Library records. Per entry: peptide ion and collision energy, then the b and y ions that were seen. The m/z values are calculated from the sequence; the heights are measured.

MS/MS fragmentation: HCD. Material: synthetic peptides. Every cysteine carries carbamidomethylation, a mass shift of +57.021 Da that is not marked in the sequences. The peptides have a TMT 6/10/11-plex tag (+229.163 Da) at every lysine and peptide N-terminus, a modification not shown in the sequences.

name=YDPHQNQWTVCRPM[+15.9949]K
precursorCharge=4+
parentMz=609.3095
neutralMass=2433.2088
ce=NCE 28
       m/z   Relative annotation
--------------------------------
    371.69        1.0       b4++
    376.28        1.0        y1+
    435.72        3.0       b5++
    468.75        1.0       y5++
    492.74        1.0       b6++
    508.26       74.0        b2+
    518.29        2.0       y6++
    556.77        3.0       b7++
    568.81        4.0       y7++
    605.31       10.0        b3+
    610.64       10.0     y12+++
    620.36        1.0        y3+
    637.98        6.0     b13+++
    642.99      100.0     y13+++
    661.85        6.0       y8++
    725.88        2.0       y9++
    742.37        2.0        b4+
    782.90        6.0      y10++
    846.93        7.0      y11++

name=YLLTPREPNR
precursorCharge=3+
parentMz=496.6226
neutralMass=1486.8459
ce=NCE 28
       m/z   Relative annotation
--------------------------------
    175.12       50.0        y1+
    386.21       50.0        y3+
    487.31       25.0       b6++
    506.32       50.0        b2+
    551.83       75.0       b7++
    619.40       50.0        b3+
    657.37      100.0       b9++

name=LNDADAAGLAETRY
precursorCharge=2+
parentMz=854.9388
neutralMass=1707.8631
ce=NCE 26
       m/z   Relative annotation
--------------------------------
    343.25       33.3        b1+
    439.23       77.8        y3+
    457.30       11.1        b2+
    572.32      100.0        b3+
    758.39       66.7        b5+
    764.40       22.2      b13++
    951.49       33.3        y9+
   1137.55       11.1       y11+

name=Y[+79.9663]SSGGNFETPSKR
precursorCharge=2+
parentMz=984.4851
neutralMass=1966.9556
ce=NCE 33
       m/z   Relative annotation
--------------------------------
    175.12       58.0        y1+
    473.20       44.0        b1+
    532.38       18.0        y2+
    560.23       11.0        b2+
    647.26       13.0        b3+
    661.36        9.0      y10++
    704.29       15.0        b4+
    704.87       13.0      y11++
    716.46      100.0        y4+
    817.51       89.0        y5+
    875.35       15.0        b6+
    897.43       30.0      b12++
    946.55       17.0        y6+
   1022.42       17.0        b7+
   1093.62       14.0        y7+
   1151.46       63.0        b8+
   1252.51       21.0        b9+
   1321.71       17.0       y10+
   1408.74       13.0       y11+
   1495.77       17.0       y12+